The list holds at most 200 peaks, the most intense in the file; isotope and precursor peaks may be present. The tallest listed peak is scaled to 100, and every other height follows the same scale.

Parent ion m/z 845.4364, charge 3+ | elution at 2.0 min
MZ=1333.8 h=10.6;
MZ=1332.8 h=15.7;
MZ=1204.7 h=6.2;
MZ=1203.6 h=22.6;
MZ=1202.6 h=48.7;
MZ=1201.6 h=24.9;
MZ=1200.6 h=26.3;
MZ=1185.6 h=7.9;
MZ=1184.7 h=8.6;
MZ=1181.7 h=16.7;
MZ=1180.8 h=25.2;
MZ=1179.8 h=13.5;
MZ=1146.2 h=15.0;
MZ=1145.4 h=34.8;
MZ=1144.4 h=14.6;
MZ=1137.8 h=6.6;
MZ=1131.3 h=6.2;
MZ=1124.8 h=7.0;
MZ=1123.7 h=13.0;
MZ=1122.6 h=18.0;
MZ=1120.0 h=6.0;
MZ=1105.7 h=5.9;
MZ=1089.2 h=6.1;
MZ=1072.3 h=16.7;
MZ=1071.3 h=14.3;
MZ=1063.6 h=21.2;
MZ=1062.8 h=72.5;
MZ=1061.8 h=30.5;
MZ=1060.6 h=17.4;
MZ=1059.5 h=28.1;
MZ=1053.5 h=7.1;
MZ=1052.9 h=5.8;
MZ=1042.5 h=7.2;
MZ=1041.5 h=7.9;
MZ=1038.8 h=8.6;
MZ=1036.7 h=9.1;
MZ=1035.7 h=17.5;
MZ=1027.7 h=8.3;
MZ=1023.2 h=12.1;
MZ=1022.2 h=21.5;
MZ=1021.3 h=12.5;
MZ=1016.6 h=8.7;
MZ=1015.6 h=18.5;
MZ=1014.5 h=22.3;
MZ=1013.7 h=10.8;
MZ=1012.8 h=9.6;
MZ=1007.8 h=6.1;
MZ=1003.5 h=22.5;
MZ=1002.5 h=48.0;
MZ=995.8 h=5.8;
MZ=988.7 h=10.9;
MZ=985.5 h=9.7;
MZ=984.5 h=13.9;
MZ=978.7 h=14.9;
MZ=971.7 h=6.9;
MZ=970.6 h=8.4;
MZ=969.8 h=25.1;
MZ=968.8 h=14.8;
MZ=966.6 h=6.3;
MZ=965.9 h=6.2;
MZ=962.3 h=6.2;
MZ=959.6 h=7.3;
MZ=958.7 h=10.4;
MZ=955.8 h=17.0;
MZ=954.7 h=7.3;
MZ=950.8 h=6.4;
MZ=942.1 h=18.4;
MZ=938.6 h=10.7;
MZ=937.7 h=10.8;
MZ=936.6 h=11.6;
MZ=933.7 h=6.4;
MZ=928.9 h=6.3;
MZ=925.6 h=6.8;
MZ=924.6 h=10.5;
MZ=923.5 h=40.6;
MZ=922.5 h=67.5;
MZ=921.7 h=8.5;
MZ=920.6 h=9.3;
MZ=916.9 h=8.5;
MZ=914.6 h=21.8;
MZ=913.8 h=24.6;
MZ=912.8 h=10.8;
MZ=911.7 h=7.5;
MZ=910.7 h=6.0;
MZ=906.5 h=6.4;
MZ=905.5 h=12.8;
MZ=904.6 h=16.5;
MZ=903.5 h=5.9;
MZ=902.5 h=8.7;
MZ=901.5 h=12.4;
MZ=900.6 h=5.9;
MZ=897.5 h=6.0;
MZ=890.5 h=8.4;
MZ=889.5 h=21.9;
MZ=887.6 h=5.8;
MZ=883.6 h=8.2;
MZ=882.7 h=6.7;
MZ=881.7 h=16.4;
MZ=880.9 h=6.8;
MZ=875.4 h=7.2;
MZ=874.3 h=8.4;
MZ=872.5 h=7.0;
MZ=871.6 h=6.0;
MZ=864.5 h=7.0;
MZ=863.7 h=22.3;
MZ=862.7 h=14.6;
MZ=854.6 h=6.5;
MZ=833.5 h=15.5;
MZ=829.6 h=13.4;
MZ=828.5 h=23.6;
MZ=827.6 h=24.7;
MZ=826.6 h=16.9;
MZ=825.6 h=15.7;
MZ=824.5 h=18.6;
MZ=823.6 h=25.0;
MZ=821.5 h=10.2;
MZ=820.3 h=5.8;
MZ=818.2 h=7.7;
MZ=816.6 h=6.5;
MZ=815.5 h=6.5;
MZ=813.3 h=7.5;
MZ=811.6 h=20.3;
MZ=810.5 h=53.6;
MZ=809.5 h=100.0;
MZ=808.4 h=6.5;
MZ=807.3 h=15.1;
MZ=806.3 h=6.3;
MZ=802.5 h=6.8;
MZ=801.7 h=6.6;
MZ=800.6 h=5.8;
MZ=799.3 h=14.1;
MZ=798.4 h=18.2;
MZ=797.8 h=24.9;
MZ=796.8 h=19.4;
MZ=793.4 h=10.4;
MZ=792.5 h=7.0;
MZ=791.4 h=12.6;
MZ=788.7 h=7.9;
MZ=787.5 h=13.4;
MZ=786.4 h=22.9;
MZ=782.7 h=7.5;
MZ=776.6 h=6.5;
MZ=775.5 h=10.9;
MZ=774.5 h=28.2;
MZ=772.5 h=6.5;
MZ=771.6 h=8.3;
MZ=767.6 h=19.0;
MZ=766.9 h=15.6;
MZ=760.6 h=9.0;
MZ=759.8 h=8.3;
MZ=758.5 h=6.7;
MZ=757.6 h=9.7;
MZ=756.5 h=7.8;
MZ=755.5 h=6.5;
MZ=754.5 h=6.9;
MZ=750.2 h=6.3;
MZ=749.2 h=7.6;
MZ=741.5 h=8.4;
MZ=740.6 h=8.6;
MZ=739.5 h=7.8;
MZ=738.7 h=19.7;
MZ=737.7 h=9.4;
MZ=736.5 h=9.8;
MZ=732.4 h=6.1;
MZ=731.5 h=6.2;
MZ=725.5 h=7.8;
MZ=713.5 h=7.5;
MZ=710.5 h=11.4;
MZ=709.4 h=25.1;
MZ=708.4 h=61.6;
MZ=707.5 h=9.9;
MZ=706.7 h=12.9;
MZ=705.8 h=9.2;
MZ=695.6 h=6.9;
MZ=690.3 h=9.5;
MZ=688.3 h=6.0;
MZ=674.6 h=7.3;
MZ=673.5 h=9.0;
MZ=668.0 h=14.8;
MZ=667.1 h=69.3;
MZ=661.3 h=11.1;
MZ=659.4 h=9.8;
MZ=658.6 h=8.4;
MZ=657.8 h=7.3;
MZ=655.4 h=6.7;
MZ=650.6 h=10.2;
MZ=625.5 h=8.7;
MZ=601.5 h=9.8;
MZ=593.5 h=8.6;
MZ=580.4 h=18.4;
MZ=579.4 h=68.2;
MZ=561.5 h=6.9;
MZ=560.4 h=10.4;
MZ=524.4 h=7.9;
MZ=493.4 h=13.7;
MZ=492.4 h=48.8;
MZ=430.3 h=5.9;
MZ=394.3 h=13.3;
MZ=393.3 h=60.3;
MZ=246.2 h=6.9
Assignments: 809.5: y7 | 1062.8: b20-H2O(2+) | 667.1: y12(2+) | 579.4: y5 | 922.5: y8 | 708.4: y6 | 393.3: y3 | 810.5: y7 M+1 | 492.4: y4 | 1202.6: b11 | 1002.5: b9 | 923.5: y8 M+1 | 1145.4: b21(2+) | 774.5: b7 | 1059.5: b10 | 1180.8: b22(2+) | 709.4: y6 M+1 | 823.6: y15(2+) | 1203.6: b11 M+1 | 1003.5: b9 M+1 | 863.7: b16(2+) | 889.5: b8 | 1022.2: b19(2+) | 738.7: y13(2+) | 580.4: y5 M+1 | 1122.6: y10 | 1035.7: y9 | 1060.6: b10 M+1 | 1332.8: y12 | 978.7: b18(2+) | 984.5: b9-H2O | 493.4: y4 M+1 | 394.3: y3 M+1 | 1123.7: y10 M+1 | 791.4: y7-H2O | 661.3: b6 | 775.5: b7 M+1 | 1333.8: y12 M+1 | 1036.7: y9 M+1 | 890.5: b8 M+1 | 1041.5: b10-H2O | 792.5: y7-H2O M+1 | 246.2: y2 | 1105.7: y10-NH3
Shortlist:
  WTSQSALDLGE(+14.02)PLSLITESVFAR - 90%
PTMs: methylation on E11
Chemical formula: C114H180N28O37
Calculated mass: 2533.3064 Da
Error: -7.5 ppm
Intensity explained: 44%
Backbone bonds with an ion: 16 of 22
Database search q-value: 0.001

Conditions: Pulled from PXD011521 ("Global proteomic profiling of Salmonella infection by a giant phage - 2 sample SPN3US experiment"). The sample was digested using trypsin. Spectra were acquired on LTQ Orbitrap Velos. The fragment scans are low resolution (about ±0.5 m/z).